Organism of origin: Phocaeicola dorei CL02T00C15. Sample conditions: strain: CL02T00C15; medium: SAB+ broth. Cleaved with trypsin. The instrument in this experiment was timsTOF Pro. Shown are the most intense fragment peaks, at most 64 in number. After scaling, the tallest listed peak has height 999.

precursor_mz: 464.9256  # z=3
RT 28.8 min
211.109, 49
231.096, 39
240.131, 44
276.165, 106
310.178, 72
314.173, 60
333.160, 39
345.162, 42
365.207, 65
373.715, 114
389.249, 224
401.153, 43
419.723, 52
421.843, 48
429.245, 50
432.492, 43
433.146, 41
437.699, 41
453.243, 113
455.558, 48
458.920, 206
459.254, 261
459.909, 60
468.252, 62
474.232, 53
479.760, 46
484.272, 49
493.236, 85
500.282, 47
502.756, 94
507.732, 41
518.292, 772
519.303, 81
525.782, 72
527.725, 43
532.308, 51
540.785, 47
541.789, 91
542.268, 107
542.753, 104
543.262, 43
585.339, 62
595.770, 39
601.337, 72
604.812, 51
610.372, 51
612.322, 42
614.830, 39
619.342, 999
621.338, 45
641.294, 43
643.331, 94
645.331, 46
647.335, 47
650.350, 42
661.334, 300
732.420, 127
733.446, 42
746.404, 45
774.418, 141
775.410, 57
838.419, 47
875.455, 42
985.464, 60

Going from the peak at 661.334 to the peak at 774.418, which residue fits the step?
gap=113.084; residue=leucine or isoleucine (L/I); residue mass=113.084

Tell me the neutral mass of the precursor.
From (m/z − 1.00728) × 3 we get 1391.755 Da.

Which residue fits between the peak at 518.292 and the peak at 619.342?
The gap comes to 101.050. The residue that fits is threonine (T), residue mass 101.048.

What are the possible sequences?
KKGDMTLTEITR (prob. 99%)

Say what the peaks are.
TE internal: 231.10
y2: 276.17
y5^2: 310.18
y3: 389.25
b4: 429.25
precursor-H2O^3: 458.92
precursor-NH3^3: 459.25
y4-H2O: 500.28
b9^2: 502.76
y4: 518.29
b5-H2O: 542.27
b5-NH3: 543.26
y5-H2O: 601.34
y5: 619.34
b6-H2O: 643.33
b6: 661.33
y6: 732.42
b7: 774.42
b8: 875.46

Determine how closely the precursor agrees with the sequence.
Since the calculated m/z is 464.9220, the error works out to +7.7 ppm.

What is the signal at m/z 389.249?
m/z 389.249: y3, the last 3 residues (ITR), charge 1+.

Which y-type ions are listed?
y2, y3, y4, y5 and y6.